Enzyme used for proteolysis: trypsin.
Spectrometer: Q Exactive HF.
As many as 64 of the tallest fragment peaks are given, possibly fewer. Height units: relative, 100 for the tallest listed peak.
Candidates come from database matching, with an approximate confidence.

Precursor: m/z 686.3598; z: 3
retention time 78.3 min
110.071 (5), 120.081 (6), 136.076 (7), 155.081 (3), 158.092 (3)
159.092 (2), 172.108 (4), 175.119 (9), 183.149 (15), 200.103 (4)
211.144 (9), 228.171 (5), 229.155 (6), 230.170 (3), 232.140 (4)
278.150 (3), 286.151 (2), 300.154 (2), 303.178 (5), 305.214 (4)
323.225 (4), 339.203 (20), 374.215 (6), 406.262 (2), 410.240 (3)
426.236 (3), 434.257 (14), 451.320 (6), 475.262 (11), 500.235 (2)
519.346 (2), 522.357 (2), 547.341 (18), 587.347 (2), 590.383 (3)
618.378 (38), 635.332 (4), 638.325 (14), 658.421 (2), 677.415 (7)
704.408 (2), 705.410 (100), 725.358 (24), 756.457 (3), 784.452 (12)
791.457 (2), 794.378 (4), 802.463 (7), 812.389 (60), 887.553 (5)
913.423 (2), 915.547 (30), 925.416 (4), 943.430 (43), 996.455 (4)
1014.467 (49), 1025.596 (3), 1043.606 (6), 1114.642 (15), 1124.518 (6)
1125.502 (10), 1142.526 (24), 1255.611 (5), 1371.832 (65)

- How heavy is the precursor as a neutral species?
  2056.058 Da, where the mass equals 3 times (m/z − 1.00728).

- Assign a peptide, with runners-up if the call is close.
  [+304.2071]-ELASPLQAMSSYTAAGR
Confidence: high
Other candidates: none

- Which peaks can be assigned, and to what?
  175.119: y1+ +R
232.140: y2+ +G
303.178: y3+ +A
374.215: y4+ +A
475.262: y5+ +T
638.325: y6+ +Y
725.358: y7+ +S
812.389: y8+ +S
943.430: y9+ +M
1014.467: y10+ +A
1142.526: y11+ +Q
1255.611: y12+ +L
434.257: b1+ +[+304.2071]-E
547.341: b2+ +L
618.378: b3+ +A
705.410: b4+ +S
802.463: b5+ +P
915.547: b6+ +L
1043.606: b7+ +Q
1114.642: b8+ +A
158.092: y1-NH3+
286.151: y3-NH3+
794.378: y8-H2O+
925.416: y9-H2O+
996.455: y10-H2O+
1124.518: y11-H2O+
1125.502: y11-NH3+
784.452: b5-H2O+
1025.596: b7-H2O+
406.262: a1+
519.346: a2+
590.383: a3+
677.415: a4+
887.553: a6+
172.108: internal-QA-CO
183.149: internal-PL-CO
200.103: internal-QA
211.144: internal-PL
339.203: internal-PLQ
410.240: internal-PLQA
426.236: internal-SPLQ
136.076: immonium Y
305.214: intact tag